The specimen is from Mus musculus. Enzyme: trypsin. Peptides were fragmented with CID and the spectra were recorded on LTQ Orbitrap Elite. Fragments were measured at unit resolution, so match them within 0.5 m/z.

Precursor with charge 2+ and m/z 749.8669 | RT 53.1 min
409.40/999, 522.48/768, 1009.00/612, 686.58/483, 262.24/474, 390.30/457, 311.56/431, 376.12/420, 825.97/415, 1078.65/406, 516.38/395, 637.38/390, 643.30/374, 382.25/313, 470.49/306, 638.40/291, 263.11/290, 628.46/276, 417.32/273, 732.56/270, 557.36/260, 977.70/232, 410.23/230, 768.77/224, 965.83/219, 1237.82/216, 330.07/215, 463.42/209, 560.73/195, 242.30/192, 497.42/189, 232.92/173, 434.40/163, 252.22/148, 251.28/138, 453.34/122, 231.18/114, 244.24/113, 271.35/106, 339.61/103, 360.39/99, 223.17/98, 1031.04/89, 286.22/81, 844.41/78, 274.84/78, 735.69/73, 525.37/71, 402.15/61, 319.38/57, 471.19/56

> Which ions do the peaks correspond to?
[(262.24, "y2 +SR"), (409.40, "y3 +F"), (522.48, "y4 +L"), (637.38, "y5 +D"), (376.12, "y6^2 +L"), (965.83, "y8 +SQ"), (1078.65, "y9 +L"), (977.70, "b9"), (1237.82, "b11 +LF"), (244.24, "y2-H2O"), (516.38, "b5-H2O"), (844.41, "b8-H2O"), (732.56, "y6-H2O or b7-NH3"), (410.23, "y3 M+1")]

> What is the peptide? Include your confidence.
* ASDM(ox)LSQLDLFSR	firm, 99%

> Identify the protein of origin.
Immunoglobulin-binding protein 1b (Igbp1b, Q9QZ29), residues 53 to 65.

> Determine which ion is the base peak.
The peak at m/z 409.40 is assigned to y3, which represents the last 3 residues (FSR), charge 1+.

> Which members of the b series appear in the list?
b9 and b11.